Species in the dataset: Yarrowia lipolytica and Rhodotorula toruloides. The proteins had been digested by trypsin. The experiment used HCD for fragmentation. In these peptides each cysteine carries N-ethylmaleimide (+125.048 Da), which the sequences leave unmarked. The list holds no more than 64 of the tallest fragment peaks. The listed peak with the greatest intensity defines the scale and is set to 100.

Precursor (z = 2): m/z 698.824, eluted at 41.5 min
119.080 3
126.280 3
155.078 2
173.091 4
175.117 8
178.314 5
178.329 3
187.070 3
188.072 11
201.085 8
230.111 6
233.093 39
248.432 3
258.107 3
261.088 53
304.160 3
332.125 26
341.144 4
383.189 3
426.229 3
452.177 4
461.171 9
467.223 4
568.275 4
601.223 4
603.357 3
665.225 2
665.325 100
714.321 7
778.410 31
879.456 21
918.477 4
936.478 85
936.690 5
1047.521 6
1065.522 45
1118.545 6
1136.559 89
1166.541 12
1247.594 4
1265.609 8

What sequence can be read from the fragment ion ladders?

Precursor record: m/z 698.824 | charge 2+ | neutral mass 1395.633 Da.

The y series is read from the C-terminus and starts from water plus a proton (19.018):
y1 175.117: +156.099 = R
y2 304.160: +129.043 = E
y3 467.223: +163.063 = Y
y4 568.275: +101.052 = T
y5 665.325: +97.050 = P
y6 778.410: +113.085 = L/I
y7 879.456: +101.046 = T
y8 936.478: +57.022 = G
y9 1065.522: +129.044 = E
y10 1136.559: +71.037 = A
y11 1265.609: +129.050 = E
From the last y ion to the whole peptide (MH+): 131.03 = M

The b-ion series, read from the N-terminus, with a start of 1.007 (one proton):
b2 261.088: +260.081 = a gap, perhaps E + M
b3 332.125: +71.037 = A
b4 461.171: +129.046 = E

For the matched peptide, MEAEGTLPTYER, the calculated mass is 1395.634 Da. These steps cannot tell L from I.

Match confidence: 99%
Assignments: y5 at 665.325, y10 at 1136.559, y8 at 936.478, b2 at 261.088, y9 at 1065.522, a2 at 233.093, y6 at 778.410, b3 at 332.125, y7 at 879.456, b4 at 461.171, int EA at 201.085, y1 at 175.117, y11 at 1265.609, b7-H2O at 714.321, y9-H2O at 1047.521, y10-H2O at 1118.545, y3 at 467.223, y4 at 568.275, y11-H2O at 1247.594, b6-H2O at 601.223, int EA-CO at 173.091, y8-H2O at 918.477, int AEG at 258.107, int EG at 187.070, y2 at 304.160